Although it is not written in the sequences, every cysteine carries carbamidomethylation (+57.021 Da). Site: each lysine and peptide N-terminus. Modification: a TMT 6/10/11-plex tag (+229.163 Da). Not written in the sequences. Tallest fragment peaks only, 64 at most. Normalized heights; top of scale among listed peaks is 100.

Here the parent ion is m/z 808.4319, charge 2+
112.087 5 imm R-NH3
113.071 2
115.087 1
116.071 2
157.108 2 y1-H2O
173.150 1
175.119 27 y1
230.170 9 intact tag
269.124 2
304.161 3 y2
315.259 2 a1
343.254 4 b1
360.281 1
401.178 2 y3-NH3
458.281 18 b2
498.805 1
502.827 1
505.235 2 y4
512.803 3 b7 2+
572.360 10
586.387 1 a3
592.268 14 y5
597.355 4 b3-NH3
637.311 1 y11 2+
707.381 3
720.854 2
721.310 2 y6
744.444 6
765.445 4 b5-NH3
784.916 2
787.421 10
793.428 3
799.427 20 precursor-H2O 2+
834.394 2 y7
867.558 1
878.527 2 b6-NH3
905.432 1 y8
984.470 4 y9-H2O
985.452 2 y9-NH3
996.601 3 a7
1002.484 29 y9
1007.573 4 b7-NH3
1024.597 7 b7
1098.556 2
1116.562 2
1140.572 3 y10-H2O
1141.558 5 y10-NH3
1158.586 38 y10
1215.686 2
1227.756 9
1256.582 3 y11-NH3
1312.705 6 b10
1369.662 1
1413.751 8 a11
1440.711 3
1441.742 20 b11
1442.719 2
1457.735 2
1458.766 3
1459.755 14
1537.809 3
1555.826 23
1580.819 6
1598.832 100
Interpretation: LDRPAIESSNER
Chance of being right: 0.99
Modified residues: only the fixed ones
Calculated mass: 1614.8528 Da
Share of listed intensity explained: 54%
Backbone bonds with an ion: 10 of 11
Protein's organism: Staphylococcus aureus
Measured neutral mass: 1614.849 Da

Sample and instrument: Taxonomy: Staphylococcus aureus. Sample conditions: tmt mix: ticagrelor doses and temperatures (2D thermal proteome profiling). The peptides result from digestion with trypsin. Instrument of acquisition: Q Exactive.